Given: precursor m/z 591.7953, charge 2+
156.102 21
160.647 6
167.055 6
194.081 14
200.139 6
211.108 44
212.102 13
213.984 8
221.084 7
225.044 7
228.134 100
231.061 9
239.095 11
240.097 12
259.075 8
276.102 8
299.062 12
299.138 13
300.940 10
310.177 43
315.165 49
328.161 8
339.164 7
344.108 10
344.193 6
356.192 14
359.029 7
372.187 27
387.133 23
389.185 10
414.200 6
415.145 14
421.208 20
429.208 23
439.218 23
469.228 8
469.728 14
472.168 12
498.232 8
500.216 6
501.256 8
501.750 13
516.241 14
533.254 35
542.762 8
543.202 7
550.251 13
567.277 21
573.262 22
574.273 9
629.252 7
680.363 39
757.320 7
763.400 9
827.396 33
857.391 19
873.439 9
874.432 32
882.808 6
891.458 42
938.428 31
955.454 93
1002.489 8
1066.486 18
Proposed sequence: VQQM[Oxidation]LQEYK
Reliability: 99%
Next best: -
Modifications: oxidation on M4; Precursor error: +0.8 ppm; Bond coverage: 6 of 8; Order not fixed by the main ion series: V1-Q2, Y8-K9
Matched peaks: y2 = 310.18, y3 = 439.22, y4 = 567.28, y5 = 680.36, y6 = 827.40, y6(2+) = 414.20, y7 = 955.45, b2 = 228.13, b3 = 356.19, y3-H2O = 421.21, y4-NH3 = 550.25, y6-CH4SO = 763.40, y7-CH4SO = 891.46, y7-NH3 = 938.43, y7-H2O(2+) = 469.23, y8-NH3 = 1066.49, y8-H2O(2+) = 533.25, b2-NH3 = 211.11, b3-NH3 = 339.16, a2 = 200.14, int(QM[Oxidation]) = 276.10, int(QM[Oxidation]L) = 389.19

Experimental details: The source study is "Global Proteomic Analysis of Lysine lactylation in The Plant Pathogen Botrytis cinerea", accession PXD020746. Experimental condition: organism: Botrytis cinerea; strain: B05.10; material: mycelium; genotype: wild type; medium: YEPD; extract: anti-lactyllysine enriched tryptic peptides. Digested with trypsin. Instrument used: Q Exactive HF. Fragmentation used: HCD.